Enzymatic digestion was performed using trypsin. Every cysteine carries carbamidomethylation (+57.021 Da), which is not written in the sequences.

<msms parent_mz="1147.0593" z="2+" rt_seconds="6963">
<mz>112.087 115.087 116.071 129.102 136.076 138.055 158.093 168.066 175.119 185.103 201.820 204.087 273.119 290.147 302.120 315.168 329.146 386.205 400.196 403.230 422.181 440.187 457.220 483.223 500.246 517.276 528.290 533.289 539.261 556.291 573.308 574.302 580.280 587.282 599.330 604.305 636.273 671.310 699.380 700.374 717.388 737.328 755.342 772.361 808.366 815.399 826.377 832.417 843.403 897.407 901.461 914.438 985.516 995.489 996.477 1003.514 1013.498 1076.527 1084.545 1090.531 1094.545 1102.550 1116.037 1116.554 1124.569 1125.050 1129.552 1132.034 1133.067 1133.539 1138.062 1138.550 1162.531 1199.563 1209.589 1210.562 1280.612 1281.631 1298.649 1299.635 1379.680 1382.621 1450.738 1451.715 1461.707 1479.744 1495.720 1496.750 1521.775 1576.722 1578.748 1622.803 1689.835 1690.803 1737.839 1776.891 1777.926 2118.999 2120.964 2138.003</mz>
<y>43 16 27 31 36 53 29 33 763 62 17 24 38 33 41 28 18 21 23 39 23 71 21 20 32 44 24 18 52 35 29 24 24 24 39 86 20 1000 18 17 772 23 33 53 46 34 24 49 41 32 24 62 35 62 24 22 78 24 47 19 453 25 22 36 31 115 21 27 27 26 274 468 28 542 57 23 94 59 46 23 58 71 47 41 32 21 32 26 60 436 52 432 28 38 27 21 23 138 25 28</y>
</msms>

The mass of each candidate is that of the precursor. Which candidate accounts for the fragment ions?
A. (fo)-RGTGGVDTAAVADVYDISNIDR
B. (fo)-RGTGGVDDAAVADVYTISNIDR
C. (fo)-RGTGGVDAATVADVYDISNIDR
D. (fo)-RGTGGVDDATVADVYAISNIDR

A, i.e. (fo)-RGTGGVDTAAVADVYDISNIDR.

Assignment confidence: highly likely
Assignments: 112.087: imm R-NH3; 136.076: imm Y; 158.093: y1-NH3; 175.119: y1; 185.103: b1; 273.119: y2-NH3; 290.147: y2; 315.168: int(ISN); 329.146: int(GGVD); 386.205: y3-NH3; 400.196: b4; 403.230: y3; 440.187: b5-NH3; 457.220: b5; 500.246: y4-NH3; 517.276: y4; 528.290: a6; 539.261: b6-NH3; 556.291: b6; 587.282: y5-NH3; 604.305: y5; 671.310: b7; 699.380: y6-H2O; 700.374: y6-NH3; 717.388: y6; 755.342: b8-NH3; 772.361: b8; 815.399: y7-NH3; 826.377: b9-NH3; 832.417: y7; 843.403: b9; 897.407: b10-NH3; 914.438: b10; 985.516: a11; 995.489: y8; 996.477: b11-NH3; 1013.498: b11; 1076.527: y9-H2O; 1084.545: b12; 1094.545: y9; 1138.062: precursor-H2O++; 1138.550: precursor-NH3++; 1199.563: b13; 1209.589: y10; 1280.612: y11; 1281.631: b14-NH3; 1298.649: b14; 1379.680: y12; 1450.738: y13; 1461.707: b15; 1521.775: y14; 1576.722: b16; 1622.803: y15; 1689.835: b17; 1737.839: y16; 2118.999: b21